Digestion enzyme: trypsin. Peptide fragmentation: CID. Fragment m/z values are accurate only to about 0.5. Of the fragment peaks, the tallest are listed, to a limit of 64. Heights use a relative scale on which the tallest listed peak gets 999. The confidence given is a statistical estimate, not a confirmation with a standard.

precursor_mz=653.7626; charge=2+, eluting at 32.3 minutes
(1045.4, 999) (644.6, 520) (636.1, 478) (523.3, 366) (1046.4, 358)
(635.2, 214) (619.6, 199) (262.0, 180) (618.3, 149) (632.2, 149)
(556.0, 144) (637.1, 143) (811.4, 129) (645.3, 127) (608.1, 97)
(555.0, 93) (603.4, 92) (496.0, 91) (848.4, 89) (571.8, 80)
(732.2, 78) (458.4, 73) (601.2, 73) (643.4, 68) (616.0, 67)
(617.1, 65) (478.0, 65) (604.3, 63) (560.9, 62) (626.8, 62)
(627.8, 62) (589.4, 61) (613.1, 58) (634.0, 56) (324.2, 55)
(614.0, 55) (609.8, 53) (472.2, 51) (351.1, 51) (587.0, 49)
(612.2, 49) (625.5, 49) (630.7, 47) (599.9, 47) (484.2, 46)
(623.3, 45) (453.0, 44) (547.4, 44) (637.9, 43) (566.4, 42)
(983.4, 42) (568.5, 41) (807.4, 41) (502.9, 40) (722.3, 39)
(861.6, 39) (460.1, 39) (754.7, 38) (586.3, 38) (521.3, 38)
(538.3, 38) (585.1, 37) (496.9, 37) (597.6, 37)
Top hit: TC(cam)PSEFTC(cam)PAH
P(correct): 99%
Molecular formula: C54H79N15O19S2
Theoretical neutral mass: 1305.5118 Da
Precursor error: -0.9 ppm
Bond coverage: 6 of 10
Peak assignments:
(1045.4, 999) [y9] (644.6, 520) [p-H2O 2+] (636.1, 478) [?] (523.3, 366) [y9 2+] (1046.4, 358) [y9 iso1]
(635.2, 214) [?] (619.6, 199) [?] (262.0, 180) [b2] (618.3, 149) [?] (632.2, 149) [?]
(556.0, 144) [?] (637.1, 143) [?] (811.4, 129) [?] (645.3, 127) [?] (608.1, 97) [?]
(555.0, 93) [?] (603.4, 92) [y10 2+] (496.0, 91) [?] (848.4, 89) [?] (571.8, 80) [?]
(732.2, 78) [y6] (458.4, 73) [?] (601.2, 73) [?] (643.4, 68) [?] (616.0, 67) [?]
(617.1, 65) [?] (478.0, 65) [?] (604.3, 63) [?] (560.9, 62) [?] (626.8, 62) [?]
(627.8, 62) [?] (589.4, 61) [?] (613.1, 58) [?] (634.0, 56) [?] (324.2, 55) [y3]
(614.0, 55) [?] (609.8, 53) [?] (472.2, 51) [?] (351.1, 51) [?] (587.0, 49) [?]
(612.2, 49) [?] (625.5, 49) [?] (630.7, 47) [?] (599.9, 47) [?] (484.2, 46) [y4]
(623.3, 45) [?] (453.0, 44) [?] (547.4, 44) [?] (637.9, 43) [?] (566.4, 42) [?]
(983.4, 42) [b8] (568.5, 41) [?] (807.4, 41) [?] (502.9, 40) [?] (722.3, 39) [b6]
(861.6, 39) [?] (460.1, 39) [?] (754.7, 38) [?] (586.3, 38) [?] (521.3, 38) [?]
(538.3, 38) [?] (585.1, 37) [y5] (496.9, 37) [?] (597.6, 37) [?]